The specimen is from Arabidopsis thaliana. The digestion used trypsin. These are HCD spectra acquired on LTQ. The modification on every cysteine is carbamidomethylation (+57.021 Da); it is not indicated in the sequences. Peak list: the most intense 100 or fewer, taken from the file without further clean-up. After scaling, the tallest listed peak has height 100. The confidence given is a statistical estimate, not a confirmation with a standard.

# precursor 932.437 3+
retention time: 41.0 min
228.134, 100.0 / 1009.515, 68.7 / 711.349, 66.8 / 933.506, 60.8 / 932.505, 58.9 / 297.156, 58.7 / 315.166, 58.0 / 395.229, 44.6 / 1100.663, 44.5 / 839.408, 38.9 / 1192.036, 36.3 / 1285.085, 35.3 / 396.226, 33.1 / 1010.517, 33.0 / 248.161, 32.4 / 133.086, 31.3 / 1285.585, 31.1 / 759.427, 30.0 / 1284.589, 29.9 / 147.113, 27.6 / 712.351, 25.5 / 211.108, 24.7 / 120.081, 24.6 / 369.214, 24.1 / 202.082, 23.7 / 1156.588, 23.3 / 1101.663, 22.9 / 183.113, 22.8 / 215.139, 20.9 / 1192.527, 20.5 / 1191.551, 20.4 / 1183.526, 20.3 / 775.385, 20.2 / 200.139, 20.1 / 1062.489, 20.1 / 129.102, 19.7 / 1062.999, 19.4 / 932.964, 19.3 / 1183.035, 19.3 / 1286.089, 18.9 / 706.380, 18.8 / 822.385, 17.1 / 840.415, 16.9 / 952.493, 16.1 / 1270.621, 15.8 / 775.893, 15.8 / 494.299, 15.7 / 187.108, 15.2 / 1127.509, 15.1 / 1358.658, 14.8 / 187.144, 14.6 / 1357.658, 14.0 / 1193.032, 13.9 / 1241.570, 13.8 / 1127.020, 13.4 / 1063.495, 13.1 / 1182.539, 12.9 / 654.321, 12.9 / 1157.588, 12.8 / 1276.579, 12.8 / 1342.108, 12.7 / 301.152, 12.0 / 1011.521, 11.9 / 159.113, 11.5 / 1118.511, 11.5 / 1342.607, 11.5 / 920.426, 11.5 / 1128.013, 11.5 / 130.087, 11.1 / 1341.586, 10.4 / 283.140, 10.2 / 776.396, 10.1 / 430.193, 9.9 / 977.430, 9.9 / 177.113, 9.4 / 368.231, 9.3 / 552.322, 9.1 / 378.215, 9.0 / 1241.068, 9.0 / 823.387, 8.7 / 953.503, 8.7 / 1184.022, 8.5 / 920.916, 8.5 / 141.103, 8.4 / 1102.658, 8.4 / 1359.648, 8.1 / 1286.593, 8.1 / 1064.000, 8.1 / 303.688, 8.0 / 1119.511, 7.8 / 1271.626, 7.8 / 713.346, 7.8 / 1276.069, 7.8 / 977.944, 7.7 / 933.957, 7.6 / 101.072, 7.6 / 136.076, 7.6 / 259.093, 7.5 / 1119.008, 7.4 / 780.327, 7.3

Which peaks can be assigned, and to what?
b2 = 228.134, y9 = 1009.515, y6 = 711.349, b3-H2O = 297.156, b3 = 315.166, y3 = 395.229, y7 = 839.408, b22-H2O^2+ = 1192.036, y23^2+ isotope = 1285.085, b4-H2O = 396.226, y9 isotope = 1010.517, y2 = 248.161, y23^2+ 2nd isotope = 1285.585, y23^2+ = 1284.589, y1 = 147.113, y6 isotope = 712.351, b2-NH3 = 211.108, immonium F = 120.081, internal NS = 202.082, y10 = 1156.588, y21^2+ = 1191.551, y21-H2O^2+ 2nd isotope = 1183.526, a2 = 200.139, y19^2+ = 1062.489, y1-H2O = 129.102, y19^2+ isotope = 1062.999, y21-H2O^2+ isotope = 1183.035, y23^2+ 3rd isotope = 1286.089, y7-NH3 = 822.385, y7 isotope = 840.415, y8 = 952.493, y11 = 1270.621, y4 = 494.299, internal SV = 187.108, y12 isotope = 1358.658, y12 = 1357.658, y22^2+ isotope = 1241.570, y20^2+ = 1127.020, y19^2+ 2nd isotope = 1063.495, y21-H2O^2+ = 1182.539, y5 = 654.321, y10 isotope = 1157.588, y23-NH3^2+ isotope = 1276.579, internal NSV = 301.152, y9 2nd isotope = 1011.521, internal SV-CO = 159.113, y20-NH3^2+ = 1118.511, y16^2+ = 920.426, y1-NH3 = 130.087, y24^2+ = 1341.586, internal NSV-H2O = 283.140, internal NSVE = 430.193, y17^2+ = 977.430, y22^2+ = 1241.068, y7-NH3 isotope = 823.387, y8 isotope = 953.503, y21-H2O^2+ 3rd isotope = 1184.022, y19^2+ 3rd isotope = 1064.000, y20-NH3^2+ 2nd isotope = 1119.511, y11 isotope = 1271.626, y23-NH3^2+ = 1276.069, immonium Q = 101.072, internal EE = 259.093, y20-NH3^2+ isotope = 1119.008

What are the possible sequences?
INSVEEGINHCNASNFGLQGCVFTK, 0.99